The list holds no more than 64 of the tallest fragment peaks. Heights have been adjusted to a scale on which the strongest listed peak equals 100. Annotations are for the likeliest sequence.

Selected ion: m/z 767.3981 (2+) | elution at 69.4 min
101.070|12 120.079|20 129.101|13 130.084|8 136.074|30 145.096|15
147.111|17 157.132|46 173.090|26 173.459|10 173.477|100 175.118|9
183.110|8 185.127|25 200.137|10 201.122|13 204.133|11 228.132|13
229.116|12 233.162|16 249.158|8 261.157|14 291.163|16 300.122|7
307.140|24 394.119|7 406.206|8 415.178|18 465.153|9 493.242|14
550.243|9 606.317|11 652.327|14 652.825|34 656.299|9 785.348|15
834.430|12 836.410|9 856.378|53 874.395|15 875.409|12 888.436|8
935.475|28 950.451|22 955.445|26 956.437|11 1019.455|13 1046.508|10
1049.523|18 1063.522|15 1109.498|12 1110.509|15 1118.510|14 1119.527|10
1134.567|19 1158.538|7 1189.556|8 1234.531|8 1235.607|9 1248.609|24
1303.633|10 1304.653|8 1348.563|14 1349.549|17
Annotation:
mz,ion
147.111,y1
204.133,y2
291.163,y3
606.317,y6
834.430,y8
935.475,y9
1063.522,y10
1134.567,y11
1248.609,y12
173.090,b2
129.101,y1-H2O
130.084,y1-NH3
1046.508,y10-NH3
145.096,a2
101.070,imm Q
Best candidate: TALNAQTDLMALSGK (prob. 0.99)
Modified residues: none | Formula: C64H112N18O23S | Calculated monoisotopic mass: 1532.7868 Da | Error: -3.4 ppm | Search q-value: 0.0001 | From protein: Isoleucine--tRNA cytoplasmic (ROHU_016586, A0A498NJC2) | Taxon: Labeo rohita | Observed mass: 1532.782 Da
Likely interfering peptide: ALDDYVAEYSVC(cam)K (2+), giving b2 185.127, y2 307.140, y3 406.206, b4 415.178, y4 493.242, y5 656.299, y7 856.378, y8 955.445, y9 1118.510, y11 1348.563

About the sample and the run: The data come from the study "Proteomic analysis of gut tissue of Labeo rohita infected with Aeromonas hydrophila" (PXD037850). Taxon: Labeo rohita. Protein digestion was performed with trypsin. Setup: Orbitrap Fusion, HCD.